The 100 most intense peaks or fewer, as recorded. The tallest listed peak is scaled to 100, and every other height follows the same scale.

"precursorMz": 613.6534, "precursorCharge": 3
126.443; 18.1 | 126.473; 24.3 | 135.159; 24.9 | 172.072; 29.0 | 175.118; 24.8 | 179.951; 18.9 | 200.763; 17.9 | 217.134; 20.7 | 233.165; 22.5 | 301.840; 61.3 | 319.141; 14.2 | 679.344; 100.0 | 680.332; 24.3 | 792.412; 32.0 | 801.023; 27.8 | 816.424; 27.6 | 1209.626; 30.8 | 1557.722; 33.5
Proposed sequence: GNFIQAPFATLEDLFR (90%)
Formula: C86H127N21O24; Calculated monoisotopic mass: 1837.9363 Da; Bonds covered: 4 of 15; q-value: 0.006; Taxon: Sordaria macrospora; Order not fixed by the main ion series: G1-N2, I4-L11, E12-F15
Peak annotations: 175.12 y1 | 679.34 y5 | 172.07 b2 | 319.14 b3

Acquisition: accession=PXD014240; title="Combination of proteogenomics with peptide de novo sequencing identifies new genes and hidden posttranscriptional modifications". Sample species: Sordaria macrospora. The sample: strain: R19027 (wild type); genotype: wild type; genome: PRJNA391581; material: mycelium; time: 7 days; medium: BMM liquid medium; method: trypsin digestion, pH 8. Digestion enzyme: trypsin.